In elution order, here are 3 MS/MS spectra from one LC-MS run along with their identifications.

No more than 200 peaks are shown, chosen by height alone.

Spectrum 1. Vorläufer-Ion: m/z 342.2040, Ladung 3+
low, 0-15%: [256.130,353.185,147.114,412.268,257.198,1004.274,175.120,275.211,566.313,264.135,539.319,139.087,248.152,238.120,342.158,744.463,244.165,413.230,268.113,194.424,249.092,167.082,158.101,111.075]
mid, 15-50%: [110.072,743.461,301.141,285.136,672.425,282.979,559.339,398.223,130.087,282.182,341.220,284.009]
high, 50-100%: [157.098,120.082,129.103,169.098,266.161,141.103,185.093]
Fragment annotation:
- 147.114: y1
- 275.211: y2
- 412.268: y3
- 559.339: y4
- 672.425: y5
- 743.461: y6
- 185.093: b2
- 353.185: b4
- 129.103: y1-18
- 130.087: y1-17
- 257.198: y2-18
- 167.082: b2-18
- 264.135: b3-18
- 157.098: a2
- 141.103: internal-PA-28
- 169.098: internal-PA
- 238.120: internal-SPA-18
- 256.130: internal-SPA
- 266.161: internal-HK
- 282.182: internal-PAL
- 285.136: internal-FH
- 398.223: internal-LFH
- 413.230: internal-FHK
- 566.313: internal-PALFH
- 110.072: imm H
- 120.082: imm F
- 111.075: imm H+i
- 158.101: a2+i
- 744.463: y6+i
Likeliest peptide: PSPALFHKK
Assignment confidence: almost certain
Also possible: nothing close
Species: Homo sapiens
Precursor neutral mass: 1023.590 Da
Order not fixed by the main ion series: P1-S2

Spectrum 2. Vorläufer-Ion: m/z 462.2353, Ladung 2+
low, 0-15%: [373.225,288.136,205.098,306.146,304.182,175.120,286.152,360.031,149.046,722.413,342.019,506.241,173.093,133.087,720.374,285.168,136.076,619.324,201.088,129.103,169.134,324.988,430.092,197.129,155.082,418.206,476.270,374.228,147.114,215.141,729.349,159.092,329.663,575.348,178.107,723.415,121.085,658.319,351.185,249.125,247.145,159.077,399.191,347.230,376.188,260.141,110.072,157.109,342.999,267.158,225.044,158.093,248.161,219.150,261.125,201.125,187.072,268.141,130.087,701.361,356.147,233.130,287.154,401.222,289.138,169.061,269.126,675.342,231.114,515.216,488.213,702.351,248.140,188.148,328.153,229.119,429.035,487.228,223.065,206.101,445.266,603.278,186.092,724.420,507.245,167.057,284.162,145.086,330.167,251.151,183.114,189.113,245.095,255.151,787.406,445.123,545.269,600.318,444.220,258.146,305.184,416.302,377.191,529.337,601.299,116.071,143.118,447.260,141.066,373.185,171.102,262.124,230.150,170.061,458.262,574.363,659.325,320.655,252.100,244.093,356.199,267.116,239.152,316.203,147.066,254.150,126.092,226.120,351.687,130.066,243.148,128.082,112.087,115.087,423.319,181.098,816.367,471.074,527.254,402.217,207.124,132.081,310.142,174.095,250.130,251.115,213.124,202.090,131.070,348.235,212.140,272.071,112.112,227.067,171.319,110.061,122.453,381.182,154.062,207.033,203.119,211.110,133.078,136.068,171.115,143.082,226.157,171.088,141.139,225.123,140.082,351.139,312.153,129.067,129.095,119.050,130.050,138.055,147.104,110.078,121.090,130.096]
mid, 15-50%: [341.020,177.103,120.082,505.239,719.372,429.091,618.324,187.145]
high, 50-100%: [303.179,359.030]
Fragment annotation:
- 175.120: y1
- 303.179: y2
- 418.206: y3
- 505.239: y4
- 618.324: y5
- 719.372: y6
- 205.098: b2
- 306.146: b3
- 157.109: y1-18
- 158.093: y1-17
- 285.168: y2-18
- 286.152: y2-17
- 487.228: y4-18
- 488.213: y4-17
- 600.318: y5-18
- 601.299: y5-17
- 701.361: y6-18
- 702.351: y6-17
- 351.185: y6-18^2
- 288.136: b3-18
- 401.222: b4-18
- 603.278: b6-18
- 177.103: a2
- 183.114: internal-LS-18
- 187.145: internal-TL-28
- 197.129: internal-TL-18
- 201.125: internal-LS
- 215.141: internal-TL
- 231.114: internal-FT-18
- 244.093: internal-DQ
- 249.125: internal-FT
- 112.087: imm R-17
- 120.082: imm F
- 121.085: imm F+i
- 178.107: a2+i
- 188.148: internal-TL-28+i
- 206.101: b2+i
- 250.130: internal-FT+i
- 287.154: y2-17+i
- 289.138: b3-18+i
- 304.182: y2+i
- 305.184: y2+2i
- 351.687: y6-18^2+i
- 506.241: y4+i
- 507.245: y4+2i
- 619.324: y5+i
- 720.374: y6+i
Likeliest peptide: GFTLSDQR
Assignment confidence: almost certain
Also possible: nothing close
Species: Homo sapiens
Precursor neutral mass: 922.456 Da
Order not fixed by the main ion series: G1-F2

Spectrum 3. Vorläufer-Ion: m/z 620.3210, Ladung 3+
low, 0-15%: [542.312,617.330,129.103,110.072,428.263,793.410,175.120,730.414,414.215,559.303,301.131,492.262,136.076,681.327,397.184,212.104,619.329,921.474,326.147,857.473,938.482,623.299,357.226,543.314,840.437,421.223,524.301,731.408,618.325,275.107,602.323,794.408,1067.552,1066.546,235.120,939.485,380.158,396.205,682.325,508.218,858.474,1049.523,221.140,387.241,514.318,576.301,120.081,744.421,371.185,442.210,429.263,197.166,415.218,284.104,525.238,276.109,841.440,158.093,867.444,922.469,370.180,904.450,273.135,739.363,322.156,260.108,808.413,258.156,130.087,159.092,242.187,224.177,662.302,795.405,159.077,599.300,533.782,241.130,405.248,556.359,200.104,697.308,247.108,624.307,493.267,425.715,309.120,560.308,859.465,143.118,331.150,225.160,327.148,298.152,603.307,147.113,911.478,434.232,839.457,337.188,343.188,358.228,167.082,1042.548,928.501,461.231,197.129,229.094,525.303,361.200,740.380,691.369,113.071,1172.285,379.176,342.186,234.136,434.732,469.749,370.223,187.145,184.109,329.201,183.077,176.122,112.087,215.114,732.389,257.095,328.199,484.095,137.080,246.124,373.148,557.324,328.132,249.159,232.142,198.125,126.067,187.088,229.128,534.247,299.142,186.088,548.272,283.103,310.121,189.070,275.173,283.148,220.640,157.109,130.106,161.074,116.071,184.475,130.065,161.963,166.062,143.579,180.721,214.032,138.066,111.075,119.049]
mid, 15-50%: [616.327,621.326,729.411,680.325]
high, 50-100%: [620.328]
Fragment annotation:
- 175.120: y1
- 322.156: y2
- 421.223: y3
- 492.262: y4
- 623.299: y5
- 680.325: y6
- 793.410: y7
- 921.474: y8
- 461.231: y8^2
- 242.187: b2
- 405.248: b3
- 542.312: b4
- 867.444: b7
- 434.232: b7^2
- 938.482: b8
- 469.749: b8^2
- 1066.546: b9
- 533.782: b9^2
- 157.109: y1-18
- 158.093: y1-17
- 258.156: y2-64
- 357.226: y3-64
- 428.263: y4-64
- 559.303: y5-64
- 616.327: y6-64
- 729.411: y7-64
- 857.473: y8-64
- 904.450: y8-17
- 928.501: y9-64
- 1042.548: y10-64
- 224.177: b2-18
- 225.160: b2-17
- 387.241: b3-18
- 524.301: b4-18
- 425.715: b7-17^2
- 1049.523: b9-17
- 514.318: a4
- 839.457: a7
- 260.108: internal-GMA
- 326.147: internal-PNN
- 397.184: internal-PNNA
- 414.215: internal-LYH
- 110.072: imm H
- 112.087: imm R-17
- 136.076: imm Y
- 111.075: imm H+i
- 137.080: imm Y+i
- 176.122: y1+i
- 327.148: internal-PNN+i
- 358.228: y3-64+i
- 415.218: internal-LYH+i
- 429.263: y4-64+i
- 434.732: b7^2+i
- 493.267: y4+i
- 525.303: b4-18+i
- 543.314: b4+i
- 560.308: y5-64+i
- 617.330: y6-64+i
- 624.307: y5+i
- 681.327: y6+i
- 682.325: y6+2i
- 730.414: y7-64+i
- 794.408: y7+i
- 795.405: y7+2i
- 858.474: y8-64+i
- 922.469: y8+i
- 939.485: b8+i
- 1067.552: b9+i
Likeliest peptide: KLYHPNNAQLGMAVM(ox)R
Assignment confidence: almost certain
Also possible: nothing close
Species: Homo sapiens
Precursor neutral mass: 1857.941 Da
Order not fixed by the main ion series: K1-L2, P5-N7

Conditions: Sample origin: Homo sapiens. Fragmentation: HCD.